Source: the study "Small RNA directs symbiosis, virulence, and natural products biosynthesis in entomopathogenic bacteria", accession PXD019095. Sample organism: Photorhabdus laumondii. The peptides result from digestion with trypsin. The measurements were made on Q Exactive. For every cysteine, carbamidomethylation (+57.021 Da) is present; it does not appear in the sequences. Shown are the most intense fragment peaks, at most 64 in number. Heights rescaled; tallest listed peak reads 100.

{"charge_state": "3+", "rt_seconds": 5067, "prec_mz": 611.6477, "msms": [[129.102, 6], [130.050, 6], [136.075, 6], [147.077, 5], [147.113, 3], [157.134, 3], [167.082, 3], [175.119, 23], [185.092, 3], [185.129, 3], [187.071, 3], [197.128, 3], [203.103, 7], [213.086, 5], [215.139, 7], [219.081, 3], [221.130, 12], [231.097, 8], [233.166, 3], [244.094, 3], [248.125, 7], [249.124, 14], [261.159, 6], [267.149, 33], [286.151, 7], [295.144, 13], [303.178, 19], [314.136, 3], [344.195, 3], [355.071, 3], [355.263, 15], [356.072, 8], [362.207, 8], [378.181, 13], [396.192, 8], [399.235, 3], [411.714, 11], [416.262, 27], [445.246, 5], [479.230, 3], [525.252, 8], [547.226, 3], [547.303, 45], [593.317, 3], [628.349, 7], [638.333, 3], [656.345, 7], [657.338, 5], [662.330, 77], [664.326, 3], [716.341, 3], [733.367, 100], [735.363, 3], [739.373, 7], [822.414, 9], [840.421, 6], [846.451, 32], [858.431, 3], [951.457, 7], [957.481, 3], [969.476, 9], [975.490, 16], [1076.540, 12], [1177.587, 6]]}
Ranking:
1. FFTFLTTEIADMLQR, 0.99
Explained intensity: 81%; From protein: Nucleotidyl transferase AbiEii/AbiGii toxin family protein (GPY51_09590, A0A6L9JJY6); Measured neutral mass: 1831.921 Da
Peak annotations: 157.134 int IA-CO; 175.119 y(1); 185.092 int TT-H2O; 185.129 int IA; 187.071 int AD; 197.128 int LT-H2O; 203.103 int TT; 213.086 int TE-H2O; 215.139 int LT; 221.130 int FT-CO; 231.097 int TE; 233.166 int FL-CO; 249.124 int FT; 261.159 int FL; 267.149 a(2); 286.151 y(2)-NH3; 295.144 b(2); 303.178 y(2); 344.195 int TFL-H2O; 362.207 int TFL; 378.181 b(3)-H2O; 396.192 b(3); 399.235 y(3)-NH3; 416.262 y(3); 525.252 b(4)-H2O; 547.303 y(4); 628.349 a(5); 638.333 b(5)-H2O; 656.345 b(5); 657.338 b(5) isotope; 662.330 y(5); 716.341 y(6)-NH3; 733.367 y(6); 846.451 y(7); 957.481 y(8)-H2O; 969.476 b(8)-H2O; 975.490 y(8); 1076.540 y(9); 1177.587 y(10)